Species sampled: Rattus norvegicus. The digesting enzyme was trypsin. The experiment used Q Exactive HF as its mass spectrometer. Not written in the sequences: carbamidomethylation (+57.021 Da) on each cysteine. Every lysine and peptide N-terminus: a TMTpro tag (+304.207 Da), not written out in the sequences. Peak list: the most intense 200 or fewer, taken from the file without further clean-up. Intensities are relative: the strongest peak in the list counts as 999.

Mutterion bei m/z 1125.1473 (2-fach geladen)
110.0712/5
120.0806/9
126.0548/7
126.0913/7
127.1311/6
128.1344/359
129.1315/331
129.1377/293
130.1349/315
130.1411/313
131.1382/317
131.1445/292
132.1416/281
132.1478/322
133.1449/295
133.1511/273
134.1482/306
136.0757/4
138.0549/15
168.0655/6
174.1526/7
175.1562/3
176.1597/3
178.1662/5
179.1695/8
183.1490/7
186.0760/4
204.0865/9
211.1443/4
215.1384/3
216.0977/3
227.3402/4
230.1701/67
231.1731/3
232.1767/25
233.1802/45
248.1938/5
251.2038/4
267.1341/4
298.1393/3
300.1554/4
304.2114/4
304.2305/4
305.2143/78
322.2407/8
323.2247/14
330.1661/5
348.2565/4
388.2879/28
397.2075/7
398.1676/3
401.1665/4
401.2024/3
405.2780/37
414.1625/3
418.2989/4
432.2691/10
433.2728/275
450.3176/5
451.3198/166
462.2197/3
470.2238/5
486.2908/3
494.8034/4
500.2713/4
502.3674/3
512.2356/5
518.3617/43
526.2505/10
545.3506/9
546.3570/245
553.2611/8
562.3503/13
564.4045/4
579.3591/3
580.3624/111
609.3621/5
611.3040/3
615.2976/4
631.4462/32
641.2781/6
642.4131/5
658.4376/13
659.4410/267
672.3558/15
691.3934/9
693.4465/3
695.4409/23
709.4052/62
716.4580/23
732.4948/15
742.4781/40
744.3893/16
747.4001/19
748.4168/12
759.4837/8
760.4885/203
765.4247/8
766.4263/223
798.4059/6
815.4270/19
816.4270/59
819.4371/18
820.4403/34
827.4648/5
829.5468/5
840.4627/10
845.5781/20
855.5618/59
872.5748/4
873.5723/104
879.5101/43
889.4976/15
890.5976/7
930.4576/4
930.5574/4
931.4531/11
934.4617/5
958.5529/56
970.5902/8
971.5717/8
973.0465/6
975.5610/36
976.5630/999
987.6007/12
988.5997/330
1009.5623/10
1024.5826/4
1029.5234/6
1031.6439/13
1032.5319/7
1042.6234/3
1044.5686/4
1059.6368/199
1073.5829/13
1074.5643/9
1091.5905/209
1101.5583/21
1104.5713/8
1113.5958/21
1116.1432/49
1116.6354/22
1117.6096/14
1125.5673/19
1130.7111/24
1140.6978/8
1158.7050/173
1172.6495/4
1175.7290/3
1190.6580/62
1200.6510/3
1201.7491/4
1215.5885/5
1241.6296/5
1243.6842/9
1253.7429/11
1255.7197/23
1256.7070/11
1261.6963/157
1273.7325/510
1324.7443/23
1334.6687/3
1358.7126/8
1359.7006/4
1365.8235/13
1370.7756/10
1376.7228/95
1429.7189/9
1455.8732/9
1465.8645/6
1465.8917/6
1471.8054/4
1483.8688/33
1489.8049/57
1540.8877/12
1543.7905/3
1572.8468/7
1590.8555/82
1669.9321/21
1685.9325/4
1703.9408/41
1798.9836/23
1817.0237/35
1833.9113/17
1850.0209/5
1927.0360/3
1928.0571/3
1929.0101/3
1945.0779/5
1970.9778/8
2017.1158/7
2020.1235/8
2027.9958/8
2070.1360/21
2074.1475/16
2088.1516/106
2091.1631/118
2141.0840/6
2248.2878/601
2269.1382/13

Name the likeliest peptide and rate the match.
QLLTLDAVDPLGEEK [near certain]

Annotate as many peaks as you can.
127.1311  reporter
128.1344  reporter
129.1315  reporter
129.1377  reporter
130.1349  reporter
130.1411  reporter
131.1382  reporter
131.1445  reporter
132.1416  reporter
132.1478  reporter
133.1449  reporter
133.1511  reporter
134.1482  reporter
183.1490  int. PL-CO
211.1443  int. PL
215.1384  int. LT
300.1554  int. LDA
305.2143  intact tag
330.1661  int. TLD
397.2075  int. PLGE
401.1665  int. DAVD
401.2024  int. TLDA
405.2780  a1
433.2728  b1
451.3198  y1
518.3617  a2
526.2505  int. PLGEE
546.3570  b2
562.3503  y2-H2O
580.3624  y2
631.4462  a3
642.4131  b3-NH3
659.4410  b3
691.3934  y3-H2O
709.4052  y3
732.4948  a4
742.4781  b4-H2O
748.4168  y4-H2O
760.4885  b4
766.4263  y4
845.5781  a5
855.5618  b5-H2O
873.5723  b5
879.5101  y5
958.5529  y6-H2O
970.5902  b6-H2O
971.5717  b6-NH3
976.5630  y6
988.5997  b6
1031.6439  a7
1059.6368  b7
1073.5829  y7-H2O
1074.5643  y7-NH3
1091.5905  y7
1116.1432  precursor-H2O^2+
1116.6354  precursor-H2O^2+ iso1
1130.7111  a8
1140.6978  b8-H2O
1158.7050  b8
1172.6495  y8-H2O
1190.6580  y8
1243.6842  y9-H2O
1255.7197  b9-H2O
1256.7070  b9-NH3
1261.6963  y9
1273.7325  b9
1358.7126  y10-H2O
1370.7756  b10
1376.7228  y10
1455.8732  a11
1465.8645  b11-H2O
1471.8054  y11-H2O
1483.8688  b11
1489.8049  y11
1540.8877  b12
1572.8468  y12-H2O
1590.8555  y12
1669.9321  b13
1685.9325  y13-H2O
1703.9408  y13
1798.9836  b14
1817.0237  y14

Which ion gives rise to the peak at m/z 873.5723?
For m/z 873.5723, the assignment is b5: the first 5 residues (QLLTL), charge 1+.

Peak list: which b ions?
b1, b2, b3, b4, b5, b6, b7, b8, b9, b10, b11, b12, b13 and b14.

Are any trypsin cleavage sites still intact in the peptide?
None were missed.

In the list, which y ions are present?
y1, y2, y3, y4, y5, y6, y7, y8, y9, y10, y11, y12, y13 and y14.